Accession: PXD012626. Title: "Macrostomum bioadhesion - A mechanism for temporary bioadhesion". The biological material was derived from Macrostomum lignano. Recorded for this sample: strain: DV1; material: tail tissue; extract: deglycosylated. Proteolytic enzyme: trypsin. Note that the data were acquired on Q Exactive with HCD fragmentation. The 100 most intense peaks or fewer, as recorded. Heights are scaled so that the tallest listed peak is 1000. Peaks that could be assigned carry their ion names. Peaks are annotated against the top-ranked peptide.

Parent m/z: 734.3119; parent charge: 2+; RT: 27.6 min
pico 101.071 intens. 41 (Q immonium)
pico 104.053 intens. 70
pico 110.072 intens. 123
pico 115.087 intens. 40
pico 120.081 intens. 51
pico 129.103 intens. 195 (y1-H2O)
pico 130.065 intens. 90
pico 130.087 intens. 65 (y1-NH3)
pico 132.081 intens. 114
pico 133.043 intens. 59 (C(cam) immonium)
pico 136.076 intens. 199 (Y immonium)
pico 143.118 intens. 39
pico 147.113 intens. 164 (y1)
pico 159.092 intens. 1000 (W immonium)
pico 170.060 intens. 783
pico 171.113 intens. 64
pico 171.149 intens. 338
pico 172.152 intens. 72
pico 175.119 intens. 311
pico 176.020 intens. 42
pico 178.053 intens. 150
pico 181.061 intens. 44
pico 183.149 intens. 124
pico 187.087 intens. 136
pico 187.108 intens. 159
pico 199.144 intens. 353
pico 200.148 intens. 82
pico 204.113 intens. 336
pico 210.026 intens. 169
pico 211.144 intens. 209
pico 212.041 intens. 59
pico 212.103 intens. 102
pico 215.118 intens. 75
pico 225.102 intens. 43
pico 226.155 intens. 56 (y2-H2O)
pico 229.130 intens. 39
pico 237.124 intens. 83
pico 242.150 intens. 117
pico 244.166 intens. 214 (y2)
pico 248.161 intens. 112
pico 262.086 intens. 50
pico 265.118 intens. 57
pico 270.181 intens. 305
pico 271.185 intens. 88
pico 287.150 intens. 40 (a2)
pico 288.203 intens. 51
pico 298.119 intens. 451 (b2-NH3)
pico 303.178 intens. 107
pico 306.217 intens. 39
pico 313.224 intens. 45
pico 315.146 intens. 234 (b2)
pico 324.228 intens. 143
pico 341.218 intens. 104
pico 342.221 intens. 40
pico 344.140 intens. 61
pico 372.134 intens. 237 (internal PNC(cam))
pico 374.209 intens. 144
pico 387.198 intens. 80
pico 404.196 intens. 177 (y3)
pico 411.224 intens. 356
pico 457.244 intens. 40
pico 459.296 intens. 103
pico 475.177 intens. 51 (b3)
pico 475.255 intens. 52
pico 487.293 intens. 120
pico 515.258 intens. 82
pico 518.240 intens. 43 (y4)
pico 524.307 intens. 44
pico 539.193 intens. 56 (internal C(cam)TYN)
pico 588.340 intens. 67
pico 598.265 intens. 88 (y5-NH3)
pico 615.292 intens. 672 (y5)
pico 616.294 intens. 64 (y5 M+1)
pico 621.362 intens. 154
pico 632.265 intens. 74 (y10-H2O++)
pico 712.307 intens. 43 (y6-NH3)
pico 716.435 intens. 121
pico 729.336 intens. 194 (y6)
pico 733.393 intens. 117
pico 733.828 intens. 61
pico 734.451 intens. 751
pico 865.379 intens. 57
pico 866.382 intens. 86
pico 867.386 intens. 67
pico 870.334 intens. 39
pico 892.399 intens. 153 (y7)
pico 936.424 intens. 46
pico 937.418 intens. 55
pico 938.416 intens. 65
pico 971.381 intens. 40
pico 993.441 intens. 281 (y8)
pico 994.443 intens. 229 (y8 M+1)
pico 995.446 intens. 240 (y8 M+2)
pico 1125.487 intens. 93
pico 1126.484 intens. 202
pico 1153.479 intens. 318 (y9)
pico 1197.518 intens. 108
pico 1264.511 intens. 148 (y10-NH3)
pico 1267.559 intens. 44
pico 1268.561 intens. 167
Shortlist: {"WQC(cam)TYNPNC(cam)PK": "99%"}
Mods: carbamidomethylation on C3 and carbamidomethylation on C9; Elemental formula: C63H90N18O19S2; Theoretical neutral mass: 1466.6071 Da; Mass error: +1.5 ppm; Cleavages seen: 9 of 10; Observed mass: 1466.609 Da
Probably co-isolated: VVAAMGASYNNPDR/2 at m/z 732.85, with y1 175.119, b2 199.144, b3 270.181, b4 341.218, y3 387.198, y7 865.379, y8 936.424